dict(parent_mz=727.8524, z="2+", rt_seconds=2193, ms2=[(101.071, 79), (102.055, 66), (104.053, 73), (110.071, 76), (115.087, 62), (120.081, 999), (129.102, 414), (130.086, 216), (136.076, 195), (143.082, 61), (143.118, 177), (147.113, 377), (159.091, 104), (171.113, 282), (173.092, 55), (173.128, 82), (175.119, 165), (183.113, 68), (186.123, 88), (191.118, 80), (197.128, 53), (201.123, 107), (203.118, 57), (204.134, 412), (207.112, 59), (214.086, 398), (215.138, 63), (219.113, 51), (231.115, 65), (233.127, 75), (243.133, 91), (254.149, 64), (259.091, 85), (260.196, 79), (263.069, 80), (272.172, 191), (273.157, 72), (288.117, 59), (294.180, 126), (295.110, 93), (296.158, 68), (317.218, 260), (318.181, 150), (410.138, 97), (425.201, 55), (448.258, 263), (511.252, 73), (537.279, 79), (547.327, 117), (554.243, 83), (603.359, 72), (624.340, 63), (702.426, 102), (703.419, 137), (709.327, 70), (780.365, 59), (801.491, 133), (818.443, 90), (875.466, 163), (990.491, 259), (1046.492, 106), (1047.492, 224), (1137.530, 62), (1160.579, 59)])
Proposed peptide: VAFM(+15.99)DGN(+0.98)GVVMLGK
Conf.: very high, 99%
Formula: C63H103N15O20S2
Theoretical neutral mass: 1453.6945 Da
Intensity explained: 57%
Cleavages seen: 11 of 13
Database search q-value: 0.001
Measured neutral mass: 1453.690 Da
Residues whose order the peaks leave open: V1-A2, G8-V9
Peak identities:
m/z 147.113: y1
m/z 204.134: y2
m/z 317.218: y3
m/z 448.258: y4
m/z 547.327: y5
m/z 703.419: y7
m/z 818.443: y8
m/z 875.466: y9
m/z 990.491: y10
m/z 1137.530: y11
m/z 171.113: b2
m/z 318.181: b3
m/z 129.102: y1-H2O
m/z 130.086: y1-NH3
m/z 186.123: y2-H2O
m/z 143.118: a2
m/z 191.118: internal AF-CO
m/z 219.113: internal AF
m/z 231.115: internal VM
m/z 263.069: internal M(+15.99)D
m/z 295.110: internal FM(+15.99)
m/z 410.138: internal FM(+15.99)D
m/z 104.053: imm(M)
m/z 120.081: imm(F)

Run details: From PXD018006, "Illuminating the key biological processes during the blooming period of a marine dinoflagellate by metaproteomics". Sample species: Prorocentrum donghaiense. Sample details: material: cells (field phytoplankton); setting: coastal sea, dinoflagellate bloom area; extract: tryptic peptides, high-pH reversed-phase fraction. Protein digestion was performed with trypsin. How were the spectra acquired? On Q Exactive HF, using HCD.